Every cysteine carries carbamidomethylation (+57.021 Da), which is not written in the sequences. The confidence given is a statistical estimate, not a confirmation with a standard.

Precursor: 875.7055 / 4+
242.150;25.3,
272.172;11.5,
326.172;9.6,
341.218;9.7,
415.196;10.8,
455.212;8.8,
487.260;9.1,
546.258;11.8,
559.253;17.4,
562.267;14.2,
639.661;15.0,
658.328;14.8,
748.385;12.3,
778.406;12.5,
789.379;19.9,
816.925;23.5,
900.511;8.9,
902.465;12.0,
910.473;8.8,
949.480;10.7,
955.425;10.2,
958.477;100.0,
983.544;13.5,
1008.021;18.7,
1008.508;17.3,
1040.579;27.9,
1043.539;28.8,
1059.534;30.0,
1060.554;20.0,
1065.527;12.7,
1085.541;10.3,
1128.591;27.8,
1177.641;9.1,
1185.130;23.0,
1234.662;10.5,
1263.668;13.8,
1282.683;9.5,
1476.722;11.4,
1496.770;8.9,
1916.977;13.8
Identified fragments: {"1040.579": "y10", "1177.641": "y11", "1234.662": "y12", "748.385": "y15^2", "816.925": "y16^2", "958.477": "y19^2", "1008.021": "y20^2", "1043.539": "y21^2", "1128.591": "y23^2", "1185.130": "y24^2", "949.480": "y19-18^2", "242.150": "internal-GLA", "341.218": "internal-GLAV"}
Peptide call: GIWSSLAEMGVLGLAVPADHGGFGHGPASQVVVQR
Confidence in the match: good, 90%
Modifications: none
Elemental formula: C156H243N45O45S
Share of listed intensity explained: 48%
Backbone bonds with an ion: 10 of 34
Protein's organism: Cupriavidus metallidurans
Neutral mass: 3498.793 Da
Order not shown by the fragments: G1-V11, G13-L14, P17-D19, G21-F23, G26-R35

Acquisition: Sampled organism(s): Cupriavidus metallidurans CH34. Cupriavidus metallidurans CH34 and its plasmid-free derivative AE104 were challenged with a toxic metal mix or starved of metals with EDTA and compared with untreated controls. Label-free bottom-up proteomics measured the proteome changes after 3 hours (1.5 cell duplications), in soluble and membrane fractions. Digestion enzyme: trypsin. Measured on Orbitrap Exploris 480 (HCD).